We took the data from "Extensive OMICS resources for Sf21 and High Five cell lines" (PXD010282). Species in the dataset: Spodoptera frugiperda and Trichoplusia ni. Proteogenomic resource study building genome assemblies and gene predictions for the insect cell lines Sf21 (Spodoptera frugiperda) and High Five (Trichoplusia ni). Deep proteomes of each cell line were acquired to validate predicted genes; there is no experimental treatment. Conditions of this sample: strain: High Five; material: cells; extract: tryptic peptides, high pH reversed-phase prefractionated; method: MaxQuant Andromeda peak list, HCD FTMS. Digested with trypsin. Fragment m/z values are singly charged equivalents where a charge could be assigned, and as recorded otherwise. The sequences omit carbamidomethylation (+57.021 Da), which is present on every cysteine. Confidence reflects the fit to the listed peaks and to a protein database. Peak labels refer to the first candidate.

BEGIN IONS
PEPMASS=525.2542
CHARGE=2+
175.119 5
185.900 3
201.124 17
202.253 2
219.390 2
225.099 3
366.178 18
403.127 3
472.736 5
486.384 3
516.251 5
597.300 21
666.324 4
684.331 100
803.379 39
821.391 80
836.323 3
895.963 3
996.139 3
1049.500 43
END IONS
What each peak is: 175.119: y1 +R, 597.300: y5, 684.331: y6 +S, 821.391: y7 +H, 366.178: b3 +DLH, 666.324: y6-H2O, 803.379: y7-H2O, 201.124: a2, 516.251: precursor-H2O^2, 1049.500: precursor, 225.099: internal HS
Top hit: DLHSSTYAR (0.99)
Mods: none; Formula: C44H68N14O16; Precursor error: +0.1 ppm; Backbone bonds with an ion: 4 of 8; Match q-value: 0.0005; Observed mass: 1048.494 Da